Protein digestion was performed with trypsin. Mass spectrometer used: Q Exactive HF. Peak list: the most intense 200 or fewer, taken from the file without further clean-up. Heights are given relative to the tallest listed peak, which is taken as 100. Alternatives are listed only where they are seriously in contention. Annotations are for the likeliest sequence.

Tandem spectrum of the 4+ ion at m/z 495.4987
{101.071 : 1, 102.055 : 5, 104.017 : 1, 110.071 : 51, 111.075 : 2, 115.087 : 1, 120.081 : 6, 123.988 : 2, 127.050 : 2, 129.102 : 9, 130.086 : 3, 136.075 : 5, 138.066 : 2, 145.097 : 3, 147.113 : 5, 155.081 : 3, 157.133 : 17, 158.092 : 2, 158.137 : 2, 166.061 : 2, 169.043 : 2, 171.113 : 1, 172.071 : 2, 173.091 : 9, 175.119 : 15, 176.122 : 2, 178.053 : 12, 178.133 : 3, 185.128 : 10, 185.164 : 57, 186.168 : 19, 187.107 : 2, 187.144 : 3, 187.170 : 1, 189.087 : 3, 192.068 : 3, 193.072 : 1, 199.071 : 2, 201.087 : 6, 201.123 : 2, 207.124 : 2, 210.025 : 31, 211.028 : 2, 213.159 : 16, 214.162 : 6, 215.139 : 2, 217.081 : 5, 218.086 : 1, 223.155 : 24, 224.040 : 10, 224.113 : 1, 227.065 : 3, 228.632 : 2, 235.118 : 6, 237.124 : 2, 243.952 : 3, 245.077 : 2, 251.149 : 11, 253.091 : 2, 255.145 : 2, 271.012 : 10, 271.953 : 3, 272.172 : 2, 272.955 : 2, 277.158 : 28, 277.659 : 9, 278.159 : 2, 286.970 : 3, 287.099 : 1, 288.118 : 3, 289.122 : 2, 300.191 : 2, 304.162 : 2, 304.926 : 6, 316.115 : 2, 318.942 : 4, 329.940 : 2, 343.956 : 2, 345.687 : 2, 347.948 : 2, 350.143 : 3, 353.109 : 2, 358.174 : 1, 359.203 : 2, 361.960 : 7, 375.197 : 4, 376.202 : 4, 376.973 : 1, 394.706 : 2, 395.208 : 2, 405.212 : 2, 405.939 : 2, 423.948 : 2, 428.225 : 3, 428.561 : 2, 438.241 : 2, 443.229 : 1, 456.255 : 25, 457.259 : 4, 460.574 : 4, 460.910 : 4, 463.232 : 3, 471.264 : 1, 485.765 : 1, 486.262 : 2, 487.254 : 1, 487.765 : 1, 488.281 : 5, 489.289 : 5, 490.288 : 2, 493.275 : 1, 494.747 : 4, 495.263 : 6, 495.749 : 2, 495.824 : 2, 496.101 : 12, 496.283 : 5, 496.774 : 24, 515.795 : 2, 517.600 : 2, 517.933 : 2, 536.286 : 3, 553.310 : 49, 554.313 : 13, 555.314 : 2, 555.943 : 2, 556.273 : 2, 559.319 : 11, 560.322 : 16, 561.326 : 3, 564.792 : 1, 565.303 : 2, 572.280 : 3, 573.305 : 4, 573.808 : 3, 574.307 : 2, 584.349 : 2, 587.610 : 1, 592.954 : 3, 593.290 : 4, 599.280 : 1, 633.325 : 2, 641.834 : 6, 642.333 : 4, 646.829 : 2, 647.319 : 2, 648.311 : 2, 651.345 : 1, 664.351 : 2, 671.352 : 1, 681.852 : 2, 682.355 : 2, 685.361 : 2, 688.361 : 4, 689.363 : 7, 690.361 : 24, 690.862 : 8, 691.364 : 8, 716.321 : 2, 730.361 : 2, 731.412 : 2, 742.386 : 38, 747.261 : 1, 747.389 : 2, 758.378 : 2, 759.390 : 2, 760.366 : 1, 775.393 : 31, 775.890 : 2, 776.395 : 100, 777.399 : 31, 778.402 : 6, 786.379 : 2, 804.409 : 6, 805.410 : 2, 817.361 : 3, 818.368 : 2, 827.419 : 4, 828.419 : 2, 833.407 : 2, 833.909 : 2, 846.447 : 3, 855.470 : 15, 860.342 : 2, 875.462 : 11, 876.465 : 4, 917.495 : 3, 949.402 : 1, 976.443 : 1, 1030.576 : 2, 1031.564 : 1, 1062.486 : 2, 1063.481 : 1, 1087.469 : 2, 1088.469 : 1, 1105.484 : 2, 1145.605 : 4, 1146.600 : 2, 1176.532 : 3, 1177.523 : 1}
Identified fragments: [(175.119, "y1 +R"), (272.172, "y2 +P"), (359.203, "y3 +S"), (456.255, "y4 +P"), (228.632, "y4 2+"), (553.310, "y5 +P"), (277.158, "y5 2+"), (690.361, "y6 +H"), (345.687, "y6 2+"), (804.409, "y7 +N"), (917.495, "y8 +I"), (1030.576, "y9 +L"), (515.795, "y9 2+"), (1145.605, "y10 +D"), (573.305, "y10 2+"), (641.834, "y11 2+ +H"), (428.225, "y11 3+"), (460.574, "y12 3+ +P"), (747.389, "y13 2+ +N"), (517.600, "y14 3+ +G"), (833.407, "y15 2+ +D"), (555.943, "y15 3+"), (185.128, "b2 +IA"), (949.402, "b9"), (1062.486, "b10 +L"), (158.092, "y1-NH3"), (255.145, "y2-NH3"), (438.241, "y4-H2O"), (536.286, "y5-NH3"), (564.792, "y10-NH3 2+"), (633.325, "y11-NH3 2+"), (681.852, "y12-NH3 2+"), (157.133, "a2"), (287.099, "DGN internal"), (316.115, "AED internal"), (350.143, "PHD internal"), (463.232, "PHDL internal"), (102.055, "Imm-E"), (110.071, "Imm-H"), (111.075, "Imm-H M+1"), (158.137, "a2 M+1"), (176.122, "y1 M+1"), (277.659, "y5 2+ M+1"), (278.159, "y5 2+ M+2"), (428.561, "y11 3+ M+1"), (457.259, "y4 M+1"), (460.910, "y12 3+ M+1"), (517.933, "y14 3+ M+1"), (554.313, "y5 M+1"), (555.314, "y5 M+2"), (556.273, "y15 3+ M+1"), (573.808, "y10 2+ M+1"), (574.307, "y10 2+ M+2"), (642.333, "y11 2+ M+1"), (682.355, "y12-NH3 2+ M+1"), (691.364, "y6 M+1"), (805.410, "y7 M+1"), (833.909, "y15 2+ M+1"), (1063.481, "b10 M+1"), (1146.600, "y10 M+1")]
Proposed peptide: IAEDGNPHDLINHPPSPR
Estimated confidence: confident
Molecular formula: C85H131N27O28; Precursor error: +0.0 ppm; Bond coverage: 16 of 17; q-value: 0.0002; Observed mass: 1977.966 Da; Order taken from the database: I1-A2
Probably mixed in: LVSEALAER (2+), giving b2 213.159, b3 300.191, y2 304.162, y3 375.197, y4 488.281, y5 559.319, y6 688.361, y7 775.393